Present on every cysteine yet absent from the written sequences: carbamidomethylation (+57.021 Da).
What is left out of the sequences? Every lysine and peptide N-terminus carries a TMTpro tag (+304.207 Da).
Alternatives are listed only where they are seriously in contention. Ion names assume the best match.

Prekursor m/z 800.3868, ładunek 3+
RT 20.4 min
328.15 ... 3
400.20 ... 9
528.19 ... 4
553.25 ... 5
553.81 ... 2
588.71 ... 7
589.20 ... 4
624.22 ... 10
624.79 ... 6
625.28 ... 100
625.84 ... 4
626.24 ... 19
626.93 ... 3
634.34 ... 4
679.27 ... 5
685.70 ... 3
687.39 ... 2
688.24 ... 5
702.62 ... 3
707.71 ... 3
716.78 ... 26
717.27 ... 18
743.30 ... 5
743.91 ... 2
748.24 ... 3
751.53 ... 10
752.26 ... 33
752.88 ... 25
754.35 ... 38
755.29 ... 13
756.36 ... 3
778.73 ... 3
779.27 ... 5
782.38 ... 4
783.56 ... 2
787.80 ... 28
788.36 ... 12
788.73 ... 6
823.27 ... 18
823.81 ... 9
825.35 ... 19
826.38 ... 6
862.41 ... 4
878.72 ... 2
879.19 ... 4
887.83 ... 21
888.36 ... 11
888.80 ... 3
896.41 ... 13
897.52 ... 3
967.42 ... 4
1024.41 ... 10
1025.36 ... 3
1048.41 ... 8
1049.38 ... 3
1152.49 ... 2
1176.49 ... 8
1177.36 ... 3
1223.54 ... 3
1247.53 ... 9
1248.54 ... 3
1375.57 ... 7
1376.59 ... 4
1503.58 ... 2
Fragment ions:
400.20	y4
528.19	y6 +GA
625.28	y7 +P
754.35	y8 +E
825.35	y9 +A
896.41	y10 +A
967.42	y11 +A
1024.41	y12 +G
1152.49	y13 +Q
1223.54	y14 +A
634.34	b3 +AEE
748.24	b5 +GG
862.41	b7 +GG
1048.41	b9 +GE
1176.49	b11 +GA
1247.53	b12 +A
624.22	b12^2
1375.57	b13 +Q
688.24	b13^2
716.78	b14^2 +G
1503.58	b15 +A
752.26	b15^2
787.80	b16^2 +A
823.27	b17^2 +A
887.83	b18^2 +E
679.27	b13-18^2
743.30	b15-18^2
755.29	y8 iso1
897.52	y10 iso1
1025.36	y12 iso1
1049.38	b9 iso1
1177.36	b11 iso1
1248.54	b12 iso1
1376.59	b13 iso1
First choice: AEEGGGGGEGAAQGAAAEPGAGPAR (confidence 0.99)
Modifications: only the fixed ones
Protein match: TBC1 domain family member 2B (TBC1D2B, Q9UPU7)
Residues: 8-32
Protein's organism: Homo sapiens
Precursor neutral mass: 2398.139 Da
Residues the ladder does not order: A1-E3, G8-E9, G10-A11, G20-A21, G22-R25

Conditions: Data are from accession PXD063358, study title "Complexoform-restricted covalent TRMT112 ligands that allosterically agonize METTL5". Origin (species): Homo sapiens. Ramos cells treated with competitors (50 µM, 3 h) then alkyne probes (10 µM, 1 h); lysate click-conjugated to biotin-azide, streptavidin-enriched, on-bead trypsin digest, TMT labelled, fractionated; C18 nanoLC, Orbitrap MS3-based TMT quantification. The sample: strain: Ramos; material: cells; extract: streptavidin enrichment of probe-labelled proteins (protein-directed ABPP); method: TMT multiplex, MS3, Orbitrap; multiplexed conditions: DMSO or competitors FWG-1A, FWG-1B, FWG-2A, FWG-2B (50 µM, 3 h) followed by alkyne probes FWG-3A, FWG-3B, FWG-4A, FWG-4B (10 µM, 1 h); fraction: 01. Digestion of the proteins employed trypsin. Fragmentation | CID. Fragment tolerance: 0.5 m/z.